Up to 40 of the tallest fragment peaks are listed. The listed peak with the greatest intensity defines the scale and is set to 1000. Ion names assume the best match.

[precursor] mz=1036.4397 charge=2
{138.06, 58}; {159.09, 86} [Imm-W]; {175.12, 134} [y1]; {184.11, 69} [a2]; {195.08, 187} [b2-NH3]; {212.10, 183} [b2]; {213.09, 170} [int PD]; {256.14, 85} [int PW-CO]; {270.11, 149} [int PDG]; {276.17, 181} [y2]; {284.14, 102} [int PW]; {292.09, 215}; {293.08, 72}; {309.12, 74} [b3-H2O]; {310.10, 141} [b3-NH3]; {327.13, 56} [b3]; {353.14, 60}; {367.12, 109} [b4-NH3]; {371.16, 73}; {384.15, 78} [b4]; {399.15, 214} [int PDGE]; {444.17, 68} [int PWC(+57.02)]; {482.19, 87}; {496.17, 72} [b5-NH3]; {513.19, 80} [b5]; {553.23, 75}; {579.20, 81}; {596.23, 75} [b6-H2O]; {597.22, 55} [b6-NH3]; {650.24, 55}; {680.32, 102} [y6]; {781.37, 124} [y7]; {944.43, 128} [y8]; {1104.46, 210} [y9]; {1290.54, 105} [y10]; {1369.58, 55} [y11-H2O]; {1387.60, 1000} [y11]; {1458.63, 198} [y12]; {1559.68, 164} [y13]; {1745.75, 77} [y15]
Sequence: NPDGETAPWC(+57.02)YTTSSETR, 99%
Formula: C86H126N24O34S; Monoisotopic mass: 2070.8589 Da; Matched intensity: 85%; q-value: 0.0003; Order taken from the database: N1-P2, T13-E16

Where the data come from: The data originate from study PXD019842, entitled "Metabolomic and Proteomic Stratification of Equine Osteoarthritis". The sample was taken from Equus caballus. Recorded for this sample: material: synovial fluid; extract: native (no depletion). Digestion was done with trypsin. The data come from Q Exactive.